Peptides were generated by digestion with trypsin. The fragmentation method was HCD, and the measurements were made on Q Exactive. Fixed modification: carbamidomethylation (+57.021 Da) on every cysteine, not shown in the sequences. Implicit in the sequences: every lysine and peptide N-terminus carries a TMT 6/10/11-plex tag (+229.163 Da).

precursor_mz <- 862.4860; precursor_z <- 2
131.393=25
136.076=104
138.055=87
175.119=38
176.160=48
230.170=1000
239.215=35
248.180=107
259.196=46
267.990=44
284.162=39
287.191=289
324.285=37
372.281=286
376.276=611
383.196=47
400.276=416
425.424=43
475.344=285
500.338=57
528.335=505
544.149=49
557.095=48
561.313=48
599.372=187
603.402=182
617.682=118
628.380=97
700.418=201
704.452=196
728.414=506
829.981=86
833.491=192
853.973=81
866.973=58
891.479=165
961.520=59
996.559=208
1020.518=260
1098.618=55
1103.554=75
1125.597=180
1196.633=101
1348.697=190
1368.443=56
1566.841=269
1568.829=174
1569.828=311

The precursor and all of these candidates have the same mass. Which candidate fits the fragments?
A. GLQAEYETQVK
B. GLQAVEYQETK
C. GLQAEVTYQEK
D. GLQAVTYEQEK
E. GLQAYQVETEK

The answer is A.

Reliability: 99%
Explained peaks: 376.28 y1 +K | 475.34 y2 +V | 603.40 y3 +Q | 704.45 y4 +T | 833.49 y5 +E | 996.56 y6 +Y | 1125.60 y7 +E | 1196.63 y8 +A | 287.19 b1 +G | 400.28 b2 +L | 528.34 b3 +Q | 599.37 b4 +A | 728.41 b5 +E | 891.48 b6 +Y | 1020.52 b7 +E | 1348.70 b10 +TQV | 1103.55 b8-H2O | 259.20 a1 | 372.28 a2 | 500.34 a3 | 700.42 a5 | 853.97 parent-NH3²⁺ | 136.08 Y immonium | 230.17 cleaved tag